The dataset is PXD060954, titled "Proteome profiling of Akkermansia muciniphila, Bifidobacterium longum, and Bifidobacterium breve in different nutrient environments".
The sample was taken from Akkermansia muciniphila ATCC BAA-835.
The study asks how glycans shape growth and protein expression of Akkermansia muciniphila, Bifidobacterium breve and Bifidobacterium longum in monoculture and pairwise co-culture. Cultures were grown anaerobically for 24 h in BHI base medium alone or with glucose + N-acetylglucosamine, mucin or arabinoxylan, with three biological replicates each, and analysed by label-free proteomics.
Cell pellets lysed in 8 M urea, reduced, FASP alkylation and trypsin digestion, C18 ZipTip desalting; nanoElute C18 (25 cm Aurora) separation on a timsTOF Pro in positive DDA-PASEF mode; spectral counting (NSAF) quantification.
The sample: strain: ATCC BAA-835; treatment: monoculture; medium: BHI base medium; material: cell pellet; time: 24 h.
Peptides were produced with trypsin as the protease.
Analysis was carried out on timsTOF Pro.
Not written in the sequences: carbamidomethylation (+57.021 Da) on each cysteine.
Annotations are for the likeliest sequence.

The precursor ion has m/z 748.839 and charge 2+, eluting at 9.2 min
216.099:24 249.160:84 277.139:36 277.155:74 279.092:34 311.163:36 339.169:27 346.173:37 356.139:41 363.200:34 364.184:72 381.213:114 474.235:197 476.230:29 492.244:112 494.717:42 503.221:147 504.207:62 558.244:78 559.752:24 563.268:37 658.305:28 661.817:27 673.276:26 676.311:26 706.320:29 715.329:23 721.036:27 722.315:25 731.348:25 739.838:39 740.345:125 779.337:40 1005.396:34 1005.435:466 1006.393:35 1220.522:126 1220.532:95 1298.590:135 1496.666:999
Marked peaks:
  563.268 y5
  779.337 y7 +ES
  1005.435 y9 +PE
  503.221 y9 2+
  1220.532 y11 +SQ
  277.155 b2 +YL
  364.184 b3 +S
  492.244 b4 +Q
  494.717 y9-NH3 2+
  558.244 y10-H2O 2+
  658.305 y12-H2O 2+
  346.173 b3-H2O
  474.235 b4-H2O
  249.160 a2
  739.838 precursor-H2O 2+
  1496.666 precursor
  216.099 internal SQ
Likeliest peptide: YLSQPEESTEDAK (probable, 90%)
Chemical formula: C63H97N15O27
Matched intensity: 70%
Protein match: Tetratricopeptide repeat protein (Amuc_0965, B2UQR2)
Location: 87-99
Neutral mass: 1495.663 Da
Order not shown by the fragments: Y1-L2, P5-E6, E7-S8, T9-K13